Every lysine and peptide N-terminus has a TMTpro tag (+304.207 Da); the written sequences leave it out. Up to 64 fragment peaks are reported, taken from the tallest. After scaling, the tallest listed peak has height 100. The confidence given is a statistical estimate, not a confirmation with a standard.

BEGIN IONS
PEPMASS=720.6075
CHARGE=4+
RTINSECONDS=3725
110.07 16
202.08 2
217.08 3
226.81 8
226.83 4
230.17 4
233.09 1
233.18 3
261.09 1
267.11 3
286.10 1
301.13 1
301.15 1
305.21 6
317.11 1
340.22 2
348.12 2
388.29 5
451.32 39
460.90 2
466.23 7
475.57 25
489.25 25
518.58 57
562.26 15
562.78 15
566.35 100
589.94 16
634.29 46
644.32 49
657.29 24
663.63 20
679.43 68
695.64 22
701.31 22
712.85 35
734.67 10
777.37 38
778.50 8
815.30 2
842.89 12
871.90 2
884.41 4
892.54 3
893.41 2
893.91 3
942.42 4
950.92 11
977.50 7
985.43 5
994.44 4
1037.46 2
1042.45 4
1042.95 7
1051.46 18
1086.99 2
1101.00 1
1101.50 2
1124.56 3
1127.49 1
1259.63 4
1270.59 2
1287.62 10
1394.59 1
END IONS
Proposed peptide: TREGNDFYHEMTDSNVIDK
Estimated probability: 99%
Not ruled out: n/a
Mods: only the fixed ones
Mass error: -1.5 ppm
Explained intensity: 84%
Bonds covered: 13 of 18
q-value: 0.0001
Measured neutral mass: 2878.401 Da
Residues the ladder does not order: T1-D6
Explained peaks:
ion	m/z
H immonium	110.07
internal SN	202.08
internal TD	217.08
internal MT	233.09
internal EM	261.09
internal HE	267.11
internal YH	301.13
internal SNV	301.15
tag ion	305.21
internal DSN	317.11
y3^2	340.22
internal MTD	348.12
y1	451.32
b9^3	475.57
b6^2	489.25
b10^3	518.58
b11^3	562.26
b7^2	562.78
y2	566.35
b13^3	634.29
b8^2	644.32
y3	679.43
b15^3	701.31
b9^2	712.85
b10^2	777.37
y4	778.50
b11^2	842.89
b12-H2O^2	884.41
y5	892.54
b12^2	893.41
b12^2 isotope	893.91
b13-NH3^2	942.42
b13^2	950.92
b6	977.50
b14-H2O^2	985.43
b14^2	994.44
b15-H2O^2	1042.45
b15-NH3^2	1042.95
b15^2	1051.46
b16^2	1101.00
b16^2 isotope	1101.50
b7	1124.56
a8	1259.63
b8-NH3	1270.59
b8	1287.62

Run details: The protein sample was treated with trypsin for digestion. Recorded on Orbitrap Fusion Lumos.